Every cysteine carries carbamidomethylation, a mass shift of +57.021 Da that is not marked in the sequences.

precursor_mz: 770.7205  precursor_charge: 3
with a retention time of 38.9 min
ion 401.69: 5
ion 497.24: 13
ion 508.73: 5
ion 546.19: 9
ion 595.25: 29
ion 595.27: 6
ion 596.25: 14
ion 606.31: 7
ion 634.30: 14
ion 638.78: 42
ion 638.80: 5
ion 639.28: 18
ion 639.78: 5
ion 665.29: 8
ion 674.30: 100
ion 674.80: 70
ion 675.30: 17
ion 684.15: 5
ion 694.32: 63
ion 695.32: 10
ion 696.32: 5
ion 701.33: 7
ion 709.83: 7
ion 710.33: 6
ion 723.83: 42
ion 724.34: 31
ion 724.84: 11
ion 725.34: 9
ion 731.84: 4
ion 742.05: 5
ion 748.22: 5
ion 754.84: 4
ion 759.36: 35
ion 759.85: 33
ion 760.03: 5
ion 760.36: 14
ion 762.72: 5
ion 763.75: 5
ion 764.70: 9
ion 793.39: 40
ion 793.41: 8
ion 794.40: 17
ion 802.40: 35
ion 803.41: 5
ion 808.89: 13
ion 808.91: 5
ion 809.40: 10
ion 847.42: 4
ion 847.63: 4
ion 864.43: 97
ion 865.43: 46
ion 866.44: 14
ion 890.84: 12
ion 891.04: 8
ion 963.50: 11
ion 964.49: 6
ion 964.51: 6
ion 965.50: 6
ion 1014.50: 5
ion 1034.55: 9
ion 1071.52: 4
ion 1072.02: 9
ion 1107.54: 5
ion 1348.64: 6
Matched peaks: 595.25 [y5+], 694.32 [y6+], 793.39 [y7+], 864.43 [y8+], 963.50 [y9+], 1034.55 [y10+], 754.84 [y14++], 1072.02 [y20++], 1107.54 [y21++], 497.24 [b5+], 634.30 [b6+], 802.40 [b8+], 401.69 [b8++], 1014.50 [b10+], 638.78 [b12++], 674.30 [b13++], 723.83 [b14++], 759.36 [b15++], 808.89 [b16++], 847.42 [y8-NH3+], 665.29 [b13-H2O++], 606.31 [a6+], 764.70 [precursor-H2O+++], 695.32 [y6+ 13C], 803.41 [b8+ 13C], 865.43 [y8+ 13C], 964.49 [y9+ 13C]
Proposed sequence: PATVQHPAPDFDAVAVVN[Deamidated]GEFK
Estimated probability: 90%
Modifications: deamidation on N18
Chemical formula: C105H156N26O33
Theoretical neutral mass: 2309.1328 Da
Precursor error: +3.0 ppm
Matched intensity: 62%
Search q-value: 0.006
Neutral mass: 2309.140 Da
Stretches of unproven order: T3-Q5, P7-A8, P9-D10, F11-D12, N18-K22

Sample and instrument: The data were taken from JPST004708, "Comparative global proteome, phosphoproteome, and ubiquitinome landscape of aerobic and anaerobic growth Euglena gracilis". Derived from Euglena gracilis. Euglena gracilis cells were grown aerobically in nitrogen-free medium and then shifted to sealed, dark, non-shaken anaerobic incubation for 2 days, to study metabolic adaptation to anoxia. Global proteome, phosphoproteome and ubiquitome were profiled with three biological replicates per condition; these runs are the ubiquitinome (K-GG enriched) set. Proteins were proteolysed with trypsin. The fragment scans are low resolution (about ±0.5 m/z).